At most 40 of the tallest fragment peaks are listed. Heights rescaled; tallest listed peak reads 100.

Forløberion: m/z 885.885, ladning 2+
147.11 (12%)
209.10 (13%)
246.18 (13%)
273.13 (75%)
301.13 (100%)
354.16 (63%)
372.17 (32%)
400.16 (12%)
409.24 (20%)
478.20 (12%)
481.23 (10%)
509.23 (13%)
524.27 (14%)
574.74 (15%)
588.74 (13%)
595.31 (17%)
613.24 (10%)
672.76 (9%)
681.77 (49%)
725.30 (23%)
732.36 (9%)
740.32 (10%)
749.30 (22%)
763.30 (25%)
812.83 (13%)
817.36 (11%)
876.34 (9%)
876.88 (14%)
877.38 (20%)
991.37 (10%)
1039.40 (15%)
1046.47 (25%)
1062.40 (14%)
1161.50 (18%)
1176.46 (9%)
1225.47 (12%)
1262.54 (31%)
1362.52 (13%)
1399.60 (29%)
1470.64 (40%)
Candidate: HYAHTDC[Carbamidomethyl]PGHADYVK (prob. 0.99)
Mods: carbamidomethylation on C7
Cleavages seen: 12 of 14
Residues whose order the peaks leave open: C7-G9
Annotation:
147.11  y1
209.10  int AH
246.18  y2
273.13  a2
301.13  b2
354.16  b3-18
372.17  b3
409.24  y3
478.20  int PGHAD
481.23  a4
509.23  b4
524.27  y4
588.74  b10(2+)
595.31  y5
672.76  b12-18(2+)
681.77  b12(2+)
725.30  b6
732.36  y6
763.30  b13(2+)
812.83  b14(2+)
817.36  y14(2+)
876.88  parent-18(2+)
877.38  parent-17(2+)
1039.40  b9
1046.47  y9
1161.50  y10
1176.46  b10
1262.54  y11
1362.52  b12
1399.60  y12
1470.64  y13

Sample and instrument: The sample derives from Homo sapiens. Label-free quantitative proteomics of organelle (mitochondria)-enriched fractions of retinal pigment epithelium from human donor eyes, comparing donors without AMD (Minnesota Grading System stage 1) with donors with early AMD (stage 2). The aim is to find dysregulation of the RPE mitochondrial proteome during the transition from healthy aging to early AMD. Conditions of this sample: material: retinal pigment epithelium, organelle-enriched fraction; clinical group: early AMD (Minnesota Grading System stage 2). Enzyme used for proteolysis: trypsin. The measurements were made on Orbitrap Fusion Lumos.